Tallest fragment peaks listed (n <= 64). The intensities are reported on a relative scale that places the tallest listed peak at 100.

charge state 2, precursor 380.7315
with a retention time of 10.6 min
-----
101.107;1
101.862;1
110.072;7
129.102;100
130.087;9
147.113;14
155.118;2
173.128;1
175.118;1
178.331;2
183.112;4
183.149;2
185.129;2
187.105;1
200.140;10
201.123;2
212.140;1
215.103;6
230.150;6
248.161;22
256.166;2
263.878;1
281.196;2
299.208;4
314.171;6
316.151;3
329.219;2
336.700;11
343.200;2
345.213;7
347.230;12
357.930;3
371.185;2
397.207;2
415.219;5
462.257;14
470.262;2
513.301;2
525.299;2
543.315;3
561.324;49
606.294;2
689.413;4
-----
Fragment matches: 147.11 [y_1]; 248.16 [y_2]; 347.23 [y_3]; 462.26 [y_4]; 561.32 [y_5]; 345.21 [y_6++]; 200.14 [b_2]; 299.21 [b_3]; 513.30 [b_5]; 129.10 [y_1-H2O]; 130.09 [y_1-NH3]; 230.15 [y_2-H2O]; 329.22 [y_3-H2O]; 543.32 [y_5-H2O]; 336.70 [y_6-NH3++]; 183.11 [b_2-NH3]; 281.20 [b_3-H2O]; 397.21 [b_4-NH3]; 173.13 [internal VT-CO]; 201.12 [internal VT]; 215.10 [internal VD]; 314.17 [internal VDV]; 316.15 [internal DVT]; 343.20 [internal KVD]; 415.22 [internal VDVT]; 101.11 [immonium K]
Best hit: AKVDVTK
Est. probability: 99%
Lower-ranked matches: none in contention
Modified residues: none
Calculated mass: 759.4491 Da
Intensity explained: 90%
Source protein: Large ribosomal subunit protein uL1 (rplA, Q9KV33)
Protein positions: 13-19
Species: Vibrio cholerae
Precursor neutral mass: 759.448 Da

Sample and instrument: Biological source: Vibrio cholerae O1 biovar El Tor str. N16961. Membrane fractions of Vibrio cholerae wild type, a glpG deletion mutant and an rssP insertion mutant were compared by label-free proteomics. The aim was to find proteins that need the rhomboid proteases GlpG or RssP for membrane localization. Conditions of this sample: strain: N16961; material: membrane fraction; fraction: gel band 10. enzyme=trypsin. Spectra were acquired on Orbitrap Fusion Lumos.